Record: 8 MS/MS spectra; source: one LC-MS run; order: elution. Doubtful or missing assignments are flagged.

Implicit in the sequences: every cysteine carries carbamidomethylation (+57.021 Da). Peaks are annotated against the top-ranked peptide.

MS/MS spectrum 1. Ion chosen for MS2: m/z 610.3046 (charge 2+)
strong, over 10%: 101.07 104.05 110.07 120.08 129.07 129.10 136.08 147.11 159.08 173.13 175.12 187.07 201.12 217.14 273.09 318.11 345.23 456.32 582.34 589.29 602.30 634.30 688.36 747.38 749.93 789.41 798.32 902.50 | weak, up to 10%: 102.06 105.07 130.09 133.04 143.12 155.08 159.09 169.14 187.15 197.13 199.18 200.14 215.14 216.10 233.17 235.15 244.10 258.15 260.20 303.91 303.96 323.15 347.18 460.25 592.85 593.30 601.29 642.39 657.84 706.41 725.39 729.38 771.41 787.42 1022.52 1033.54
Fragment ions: 175.12 y1 +R; 345.23 y3 +GI; 460.25 y4 +D; 589.29 y5 +E; 688.36 y6 +V; 789.41 y7 +T; 902.50 y8 +I; 1033.54 y9 +M; 187.07 b2 +DA; 318.11 b3 +M; 159.08 a2; 601.29 p-H2O^2; 173.13 internal TV-CO; 187.15 internal IT-CO; 197.13 internal IT-H2O; 201.12 internal TV; 215.14 internal IT; 102.06 immonium E; 104.05 immonium M
Call: DAMITVEDGIR
Confidence: near certain, 99%
PTMs: none | Error: +2.6 ppm | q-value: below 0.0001 | Neutral mass: 1218.595 Da | Order not shown by the fragments: D1-A2, G9-I10

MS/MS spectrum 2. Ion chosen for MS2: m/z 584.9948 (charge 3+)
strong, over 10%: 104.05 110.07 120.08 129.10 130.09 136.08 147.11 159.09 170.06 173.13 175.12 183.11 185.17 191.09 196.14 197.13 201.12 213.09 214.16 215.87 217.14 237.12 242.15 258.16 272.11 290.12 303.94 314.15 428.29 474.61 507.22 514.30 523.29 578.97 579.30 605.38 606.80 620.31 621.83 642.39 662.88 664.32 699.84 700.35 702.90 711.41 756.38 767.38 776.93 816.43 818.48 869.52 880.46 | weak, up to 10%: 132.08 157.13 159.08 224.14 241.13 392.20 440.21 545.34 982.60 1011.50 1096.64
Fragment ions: 147.11 y1 +K; 514.30 y5; 642.39 y6 +K; 869.52 y8 +NL; 982.60 y9 +L; 1096.64 y10 +N; 605.38 y11^2 +L; 662.88 y12^2 +D; 711.41 y13^2 +P; 474.61 y13^3; 776.93 y14^2 +M; 201.12 b2 +IS; 129.10 y1-H2O; 130.09 y1-NH3; 702.90 y13-NH3^2; 183.11 b2-H2O; 314.15 b3-H2O; 173.13 a2; 440.21 internal PDLN; 104.05 immonium M
Call: ISMPDLNLNLKGPNVK
Confidence: near certain, 99%
PTMs: none | Error: +1.2 ppm | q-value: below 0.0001 | Neutral mass: 1751.963 Da | Order not shown by the fragments: I1-S2, N9-L10, G12-V15

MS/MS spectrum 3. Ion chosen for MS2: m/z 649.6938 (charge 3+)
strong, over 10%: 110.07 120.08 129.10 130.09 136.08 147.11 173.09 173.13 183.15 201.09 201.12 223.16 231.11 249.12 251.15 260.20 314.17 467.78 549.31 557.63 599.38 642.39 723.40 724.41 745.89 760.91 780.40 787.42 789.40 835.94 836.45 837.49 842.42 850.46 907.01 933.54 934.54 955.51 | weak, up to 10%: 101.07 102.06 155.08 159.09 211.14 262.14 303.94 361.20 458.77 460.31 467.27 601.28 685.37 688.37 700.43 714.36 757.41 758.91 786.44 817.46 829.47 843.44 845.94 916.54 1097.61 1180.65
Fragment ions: 147.11 y1 +K; 916.54 y7; 458.77 y7^2; 1180.65 y9 +TY; 760.91 y13^2; 817.46 y14^2 +L; 201.09 b2 +AE; 314.17 b3 +L; 129.10 y1-H2O; 130.09 y1-NH3; 850.46 b9-H2O; 173.09 a2; 101.07 immonium Q; 102.06 immonium E; 120.08 immonium F; 136.08 immonium Y
Call: AELLPSGVTYLQFQRPK
Confidence: very likely, 90%
PTMs: none | Error: -1.5 ppm | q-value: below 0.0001 | Neutral mass: 1946.060 Da | Order not shown by the fragments: A1-E2, P5-V8, T9-Y10, L11-P16

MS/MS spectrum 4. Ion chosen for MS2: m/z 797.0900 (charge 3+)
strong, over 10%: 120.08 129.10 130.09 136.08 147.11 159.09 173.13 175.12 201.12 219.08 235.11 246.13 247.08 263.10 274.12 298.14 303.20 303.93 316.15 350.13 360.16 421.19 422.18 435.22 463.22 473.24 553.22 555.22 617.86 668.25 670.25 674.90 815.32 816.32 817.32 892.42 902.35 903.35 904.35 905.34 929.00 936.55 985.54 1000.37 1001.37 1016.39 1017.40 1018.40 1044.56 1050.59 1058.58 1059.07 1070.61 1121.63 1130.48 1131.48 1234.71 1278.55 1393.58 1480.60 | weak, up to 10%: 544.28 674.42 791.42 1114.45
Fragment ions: 147.11 y1 +K; 303.20 y3 +GV; 892.42 y8; 1058.58 y19^2; 274.12 b2 +CI; 421.19 b3 +F; 1070.61 b9; 129.10 y1-H2O; 130.09 y1-NH3; 246.13 a2; 791.42 p-NH3^3; 120.08 immonium F; 159.09 immonium W; 1059.07 y19^2 iso1
Call: CIFLGRPIIWGLACKGEDGVK
Confidence: very likely, 90%
PTMs: only the fixed ones | Error: +1.5 ppm | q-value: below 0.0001 | Neutral mass: 2388.248 Da | Order not shown by the fragments: C1-I2, L4-I9, W10-A13, C14-D18, G19-V20

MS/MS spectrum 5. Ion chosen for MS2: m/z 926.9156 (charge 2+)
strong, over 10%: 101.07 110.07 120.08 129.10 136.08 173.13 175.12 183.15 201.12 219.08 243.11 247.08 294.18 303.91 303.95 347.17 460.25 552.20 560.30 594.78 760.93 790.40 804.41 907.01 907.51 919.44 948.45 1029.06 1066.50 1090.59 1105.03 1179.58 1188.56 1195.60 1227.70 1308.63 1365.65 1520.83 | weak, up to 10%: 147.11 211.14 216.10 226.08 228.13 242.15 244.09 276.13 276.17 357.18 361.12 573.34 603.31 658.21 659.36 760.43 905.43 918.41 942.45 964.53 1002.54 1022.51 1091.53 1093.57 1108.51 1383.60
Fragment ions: 175.12 y1 +R; 276.17 y2 +T; 560.30 y4 +FH; 659.36 y5 +V; 790.40 y6 +M; 905.43 y7 +D; 1188.56 y9 +PW; 594.78 y9^2; 201.12 b2 +IS; 173.13 a2; 918.41 p-NH3^2; 110.07 immonium H; 120.08 immonium F; 136.08 immonium Y
Call: ISEDGYPWDMVFHTR
Confidence: very likely, 90%
PTMs: none | Error: -4.5 ppm | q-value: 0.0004 | Neutral mass: 1851.817 Da | Order not shown by the fragments: I1-S2, E3-Y6, P7-W8, F12-H13

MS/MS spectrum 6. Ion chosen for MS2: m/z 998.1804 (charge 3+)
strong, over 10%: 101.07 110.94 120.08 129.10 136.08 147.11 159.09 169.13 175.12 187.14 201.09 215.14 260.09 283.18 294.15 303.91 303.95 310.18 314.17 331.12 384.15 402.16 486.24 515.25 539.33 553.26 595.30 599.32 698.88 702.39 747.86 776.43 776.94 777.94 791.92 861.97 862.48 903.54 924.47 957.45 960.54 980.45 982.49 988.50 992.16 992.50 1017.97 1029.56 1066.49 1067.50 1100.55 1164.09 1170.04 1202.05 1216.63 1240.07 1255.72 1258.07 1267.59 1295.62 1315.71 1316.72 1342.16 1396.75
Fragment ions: 147.11 y1 +K; 310.18 y2 +Y; 553.26 y4 +NE; 1295.62 y10; 747.86 y12^2 +AQ; 982.49 y16^2; 215.14 b2 +TI; 1029.56 b9; 1255.72 b11 +LL; 1164.09 b20^2; 1342.16 b23^2 +LNE; 129.10 y1-H2O; 776.43 b14-H2O^2; 187.14 a2; 992.16 p-H2O^3; 992.50 p-NH3^3; 515.25 internal EKEQ; 101.07 immonium Q; 136.08 immonium Y
Call: TITVTRLEDLLQDAQDEKEQLNEYK
Confidence: very likely, 90%
PTMs: none | Error: +5.2 ppm | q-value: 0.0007 | Neutral mass: 2991.519 Da | Order not shown by the fragments: T1-I2, T3-D9, Q12-D13, A14-Q15, D16-Q20, N22-E23

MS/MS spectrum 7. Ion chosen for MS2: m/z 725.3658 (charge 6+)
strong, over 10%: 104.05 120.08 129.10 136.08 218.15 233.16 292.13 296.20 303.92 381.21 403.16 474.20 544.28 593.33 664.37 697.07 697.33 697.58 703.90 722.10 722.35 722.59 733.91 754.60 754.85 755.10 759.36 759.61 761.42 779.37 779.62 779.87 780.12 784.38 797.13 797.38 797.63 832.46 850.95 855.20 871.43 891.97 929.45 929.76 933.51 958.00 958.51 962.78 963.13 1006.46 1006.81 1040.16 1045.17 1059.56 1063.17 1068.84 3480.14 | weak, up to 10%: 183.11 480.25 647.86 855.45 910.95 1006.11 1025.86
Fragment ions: 218.15 y2 +AK; 480.25 y4 +FD; 593.33 y5 +L; 664.37 y6 +A; 761.42 y7 +P; 381.21 y7^2; 832.46 y8 +A; 933.51 y9 +T; 403.16 b3 +[Gln->pyro-Glu]-QYQ; 474.20 b4 +A; 129.10 y1-H2O; 544.28 internal PALFD; 104.05 immonium M; 120.08 immonium F; 136.08 immonium Y
Call: [Gln->pyro-Glu]-QYQAAYEQELKDDLKGDLSGHFEHVM[Oxidation]VALVTAPALFDAK
Confidence: toss-up, 60%
Neutral mass: 4346.151 Da

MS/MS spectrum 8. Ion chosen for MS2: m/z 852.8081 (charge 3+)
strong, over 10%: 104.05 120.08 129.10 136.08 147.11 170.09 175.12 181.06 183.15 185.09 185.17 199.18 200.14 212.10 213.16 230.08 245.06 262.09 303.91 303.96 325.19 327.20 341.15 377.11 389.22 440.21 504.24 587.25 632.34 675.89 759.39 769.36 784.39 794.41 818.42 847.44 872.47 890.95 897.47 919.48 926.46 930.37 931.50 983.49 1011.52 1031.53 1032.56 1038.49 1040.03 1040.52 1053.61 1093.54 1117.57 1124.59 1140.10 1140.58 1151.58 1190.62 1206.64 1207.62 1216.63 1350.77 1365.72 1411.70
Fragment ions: 147.11 y1 +K; 1053.61 y9; 1350.77 y12 +PSI; 675.89 y12^2; 325.19 b4; 1093.54 b12; 1206.64 b13 +I; 129.10 y1-H2O; 1140.10 b23-H2O^2; 104.05 immonium M
Call: AGPVLSVSHGMGIPSIGIMLHELIK
Confidence: toss-up, 60%
Neutral mass: 2555.402 Da
Looks chimeric with: NM[Oxidation]DPLNDNVTSLLNASSDKFVADLWKDVDR (4+), giving 175.12 y1; 262.09 b2; 377.11 b3; 389.22 y3; 504.24 y4; 587.25 b5; 632.34 y5; 818.42 y6; 930.37 b8; 931.50 y7; 1216.63 y10

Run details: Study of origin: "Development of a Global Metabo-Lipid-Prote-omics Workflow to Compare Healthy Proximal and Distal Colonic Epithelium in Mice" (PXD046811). Sample origin: Mus musculus. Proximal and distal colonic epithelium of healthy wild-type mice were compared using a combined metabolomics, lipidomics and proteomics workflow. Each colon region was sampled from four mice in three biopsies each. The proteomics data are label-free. Proteolytic enzyme: trypsin. MS2 spectra: HCD, acquired on Q Exactive HF-X.